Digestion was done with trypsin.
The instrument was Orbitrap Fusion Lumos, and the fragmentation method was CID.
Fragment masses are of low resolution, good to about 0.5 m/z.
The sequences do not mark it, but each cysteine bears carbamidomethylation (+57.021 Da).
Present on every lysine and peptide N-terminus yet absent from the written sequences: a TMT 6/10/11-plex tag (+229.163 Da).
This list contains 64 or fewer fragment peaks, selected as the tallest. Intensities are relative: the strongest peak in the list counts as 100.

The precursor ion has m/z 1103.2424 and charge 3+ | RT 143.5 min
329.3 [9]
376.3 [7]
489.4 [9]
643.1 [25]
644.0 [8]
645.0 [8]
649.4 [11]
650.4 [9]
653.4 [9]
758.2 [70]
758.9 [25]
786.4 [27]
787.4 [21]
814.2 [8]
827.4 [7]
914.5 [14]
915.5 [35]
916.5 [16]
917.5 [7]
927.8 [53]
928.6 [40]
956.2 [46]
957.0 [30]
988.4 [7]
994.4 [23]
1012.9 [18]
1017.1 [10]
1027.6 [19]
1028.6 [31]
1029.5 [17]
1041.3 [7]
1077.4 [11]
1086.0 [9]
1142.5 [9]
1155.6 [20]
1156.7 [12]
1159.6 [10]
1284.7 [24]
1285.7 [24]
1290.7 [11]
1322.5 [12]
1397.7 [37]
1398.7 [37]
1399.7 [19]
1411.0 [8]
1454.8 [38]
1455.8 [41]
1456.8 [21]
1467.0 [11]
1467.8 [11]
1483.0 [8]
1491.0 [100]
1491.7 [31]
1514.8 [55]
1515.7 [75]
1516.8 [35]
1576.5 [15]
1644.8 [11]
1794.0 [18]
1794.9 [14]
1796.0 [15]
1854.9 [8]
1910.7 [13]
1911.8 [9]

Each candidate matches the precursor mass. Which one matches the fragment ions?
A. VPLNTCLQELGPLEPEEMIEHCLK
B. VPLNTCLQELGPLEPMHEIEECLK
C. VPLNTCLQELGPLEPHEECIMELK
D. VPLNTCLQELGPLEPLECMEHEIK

The answer is VPLNTCLQELGPLEPEEMIEHCLK, option A.

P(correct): 99%
Interpreted peaks:
329.3 b(1)
376.3 y(1)
489.4 y(2)
645.0 y(8)++
649.4 y(3)
653.4 b(4)
758.2 y(10)++
786.4 y(4)
914.5 b(6)
915.5 y(5)
916.5 y(5) M+1
927.8 y(13)++
956.2 y(14)++
1012.9 y(15)++
1027.6 b(7)
1028.6 y(6)
1029.5 y(6) M+1
1077.4 y(16)++
1142.5 y(7)-NH3
1155.6 b(8)
1156.7 b(8) M+1
1159.6 y(7)
1284.7 b(9)
1397.7 b(10)
1398.7 b(10) M+1
1454.8 b(11)
1455.8 b(11) M+1
1467.0 b(23)++
1514.8 y(10)
1794.0 b(14)
1794.9 b(14) M+1